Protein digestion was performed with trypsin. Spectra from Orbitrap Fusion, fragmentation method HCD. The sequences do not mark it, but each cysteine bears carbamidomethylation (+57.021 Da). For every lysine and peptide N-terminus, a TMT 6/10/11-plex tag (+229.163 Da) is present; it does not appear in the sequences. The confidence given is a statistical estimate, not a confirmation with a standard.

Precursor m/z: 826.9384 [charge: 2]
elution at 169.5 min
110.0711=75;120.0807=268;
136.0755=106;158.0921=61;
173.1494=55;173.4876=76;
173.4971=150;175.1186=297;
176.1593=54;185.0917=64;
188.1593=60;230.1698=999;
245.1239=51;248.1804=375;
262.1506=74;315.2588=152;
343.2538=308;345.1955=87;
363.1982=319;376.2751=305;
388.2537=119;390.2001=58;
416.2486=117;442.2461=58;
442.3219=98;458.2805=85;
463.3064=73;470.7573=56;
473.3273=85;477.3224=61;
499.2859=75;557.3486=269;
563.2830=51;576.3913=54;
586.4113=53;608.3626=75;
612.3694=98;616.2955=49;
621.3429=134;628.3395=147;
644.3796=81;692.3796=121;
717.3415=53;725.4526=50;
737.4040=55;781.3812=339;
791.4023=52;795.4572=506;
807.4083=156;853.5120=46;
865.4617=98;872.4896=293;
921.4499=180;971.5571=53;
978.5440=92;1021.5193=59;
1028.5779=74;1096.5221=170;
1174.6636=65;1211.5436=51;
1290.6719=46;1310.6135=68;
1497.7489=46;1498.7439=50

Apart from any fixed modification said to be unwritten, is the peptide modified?
No, there is none to report.

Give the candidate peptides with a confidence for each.
- LVDSLDVGFDTSR, confident, 99%

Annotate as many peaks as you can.
175.1186  y1
262.1506  y2
363.1982  y3
781.3812  y7
1096.5221  y10
1211.5436  y11
1310.6135  y12
343.2538  b1
442.3219  b2
557.3486  b3
644.3796  b4
872.4896  b6
971.5571  b7
1028.5779  b8
1290.6719  b10
158.0921  y1-NH3
245.1239  y2-NH3
315.2588  a1
120.0807  imm. F
230.1698  cleaved tag

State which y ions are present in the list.
y1, y2, y3, y7, y10, y11 and y12.

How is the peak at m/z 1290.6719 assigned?
m/z 1290.6719 is labelled b10, which refers to the first 10 residues (LVDSLDVGFD), charge 1+.

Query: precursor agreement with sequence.
The error is +0.1 ppm, given a calculated m/z of 826.9383.

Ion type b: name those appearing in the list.
b1, b2, b3, b4, b6, b7, b8 and b10.